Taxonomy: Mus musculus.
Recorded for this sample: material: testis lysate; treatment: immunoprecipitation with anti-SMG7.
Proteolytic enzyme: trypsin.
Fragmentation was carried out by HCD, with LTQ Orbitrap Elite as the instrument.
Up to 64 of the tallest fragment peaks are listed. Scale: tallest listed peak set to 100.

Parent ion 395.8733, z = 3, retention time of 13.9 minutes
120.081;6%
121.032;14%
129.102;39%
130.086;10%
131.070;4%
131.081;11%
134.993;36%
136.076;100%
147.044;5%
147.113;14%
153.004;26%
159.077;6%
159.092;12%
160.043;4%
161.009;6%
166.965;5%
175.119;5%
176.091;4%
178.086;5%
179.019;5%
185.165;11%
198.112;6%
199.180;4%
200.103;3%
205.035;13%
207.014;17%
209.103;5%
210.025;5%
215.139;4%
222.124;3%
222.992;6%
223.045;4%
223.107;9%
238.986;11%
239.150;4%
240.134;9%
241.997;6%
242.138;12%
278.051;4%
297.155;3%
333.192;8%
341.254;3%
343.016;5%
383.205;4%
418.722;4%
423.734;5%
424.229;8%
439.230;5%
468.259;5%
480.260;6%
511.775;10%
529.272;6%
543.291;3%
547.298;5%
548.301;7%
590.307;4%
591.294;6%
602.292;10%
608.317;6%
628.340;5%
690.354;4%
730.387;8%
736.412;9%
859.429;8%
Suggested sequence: YSAQKQFWK
Match confidence: firm
Modified residues: none
Molecular formula: C57H80N14O14
Monoisotopic mass: 1184.5978 Da
Mass error: +0.2 ppm
Matched intensity: 42%
Bonds covered: 7 of 8
Protein match: Inositol 1,4,5-trisphosphate-gated calcium channel ITPR1 (Itpr1, P11881)
Position in protein: 66-74
Neutral mass: 1184.598 Da
Residues the ladder does not order: A3-Q4
Peaks accounted for: Imm-F 120.081; y1-H2O 129.102; y1-NH3 130.086; Imm-Y 136.076; y1 147.113; Imm-W 159.092; a2 223.107; y2 333.192; y6-NH3²⁺ 424.229; y7²⁺ 468.259; y3 480.260; y8²⁺ 511.775; y4-H2O 590.307; y4-NH3 591.294; y4 608.317; y5 736.412